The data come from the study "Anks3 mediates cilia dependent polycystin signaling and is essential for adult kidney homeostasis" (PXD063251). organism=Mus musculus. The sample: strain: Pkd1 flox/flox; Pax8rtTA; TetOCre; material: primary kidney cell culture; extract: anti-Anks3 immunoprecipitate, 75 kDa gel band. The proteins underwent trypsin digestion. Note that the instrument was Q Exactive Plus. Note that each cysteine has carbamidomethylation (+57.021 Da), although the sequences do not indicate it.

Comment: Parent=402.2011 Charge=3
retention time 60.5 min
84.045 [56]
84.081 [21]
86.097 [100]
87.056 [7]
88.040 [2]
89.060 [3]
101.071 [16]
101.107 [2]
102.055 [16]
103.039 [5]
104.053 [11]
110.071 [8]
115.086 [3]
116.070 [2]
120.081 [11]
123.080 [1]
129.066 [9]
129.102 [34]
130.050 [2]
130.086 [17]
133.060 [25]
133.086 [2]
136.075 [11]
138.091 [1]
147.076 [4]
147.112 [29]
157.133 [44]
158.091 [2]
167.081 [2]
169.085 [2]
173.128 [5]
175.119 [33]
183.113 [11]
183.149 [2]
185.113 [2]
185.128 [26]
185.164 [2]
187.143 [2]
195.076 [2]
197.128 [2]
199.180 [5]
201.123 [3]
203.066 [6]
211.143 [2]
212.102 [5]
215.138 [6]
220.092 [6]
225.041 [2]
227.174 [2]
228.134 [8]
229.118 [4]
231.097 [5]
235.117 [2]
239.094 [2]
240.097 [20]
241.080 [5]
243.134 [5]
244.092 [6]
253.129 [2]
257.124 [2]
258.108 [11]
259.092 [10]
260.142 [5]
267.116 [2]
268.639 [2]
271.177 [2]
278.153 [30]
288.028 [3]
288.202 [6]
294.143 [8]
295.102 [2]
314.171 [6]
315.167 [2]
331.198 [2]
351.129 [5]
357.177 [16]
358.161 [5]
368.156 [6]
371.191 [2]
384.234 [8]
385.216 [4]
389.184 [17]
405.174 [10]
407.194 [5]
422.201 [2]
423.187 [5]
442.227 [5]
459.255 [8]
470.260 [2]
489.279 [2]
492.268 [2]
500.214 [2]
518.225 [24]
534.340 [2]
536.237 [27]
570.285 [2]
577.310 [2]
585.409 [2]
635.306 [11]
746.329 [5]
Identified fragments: 147.112 y1 +K | 278.153 y2 +M | 407.194 y3 +E | 536.237 y4 +E | 635.306 y5 +V | 185.128 b2 +AL | 314.171 b3 +E | 442.227 b4 +Q | 570.285 b5 +Q | 129.102 y1-H2O | 130.086 y1-NH3 | 260.142 y2-H2O | 389.184 y3-H2O | 518.225 y4-H2O | 746.329 y6-NH3 | 157.133 a2 | 357.177 internal QVE | 358.161 internal VEE | 371.191 internal LEQ | 84.045 E-H2O immonium | 84.081 K-NH3 immonium | 86.097 L/I immonium | 101.071 Q immonium | 101.107 K immonium | 102.055 E immonium | 104.053 M immonium
Proposed peptide: ALEQQVEEMK
Reliability: confident
Lower-ranked matches: nothing close
Calculated mass: 1203.5805 Da
Matched intensity: 59%
From protein: Myosin-9 (Myh9, Q8VDD5)
Location: 1529-1538
Taxon: Mus musculus
Order not fixed by the main ion series: A1-L2